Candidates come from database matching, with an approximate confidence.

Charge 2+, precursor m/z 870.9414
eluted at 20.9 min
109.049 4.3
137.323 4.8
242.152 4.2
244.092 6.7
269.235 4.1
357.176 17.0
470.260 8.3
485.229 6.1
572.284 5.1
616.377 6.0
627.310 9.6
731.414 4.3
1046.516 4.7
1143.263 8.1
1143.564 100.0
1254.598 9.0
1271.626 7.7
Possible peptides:
1. IDAGLQPADEDTVVAAR 90%
PTMs: none | Molecular formula: C73H121N21O28 | Theoretical neutral mass: 1739.8690 Da | Precursor mass error: -0.4 ppm | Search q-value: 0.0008 | Observed mass: 1739.868 Da | Stretches of unproven order: I1-G4, A8-E10, T12-R17
Marked peaks: 1143.564 = y(11), 357.176 = b(4), 627.310 = y(12)-H2O(2+), 1254.598 = y(12)-NH3, 470.260 = b(5), 1271.626 = y(12), 244.092 = internal DAG, 616.377 = y(6), 572.284 = y(11)(2+), 1046.516 = y(10), 731.414 = y(7), 242.152 = internal LQ

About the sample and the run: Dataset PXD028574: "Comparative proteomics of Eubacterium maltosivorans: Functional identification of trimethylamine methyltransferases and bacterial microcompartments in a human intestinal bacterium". Species of origin: Eubacterium maltosivorans. The sample: material: cells; medium: basal medium with 2.5 g/L peptone and 2.5 g/L yeast extract; treatment: choline; dose: 20 mM; time: late exponential phase. The peptides result from digestion with trypsin. The instrument in this experiment was Orbitrap Exploris 480; ions were fragmented by HCD.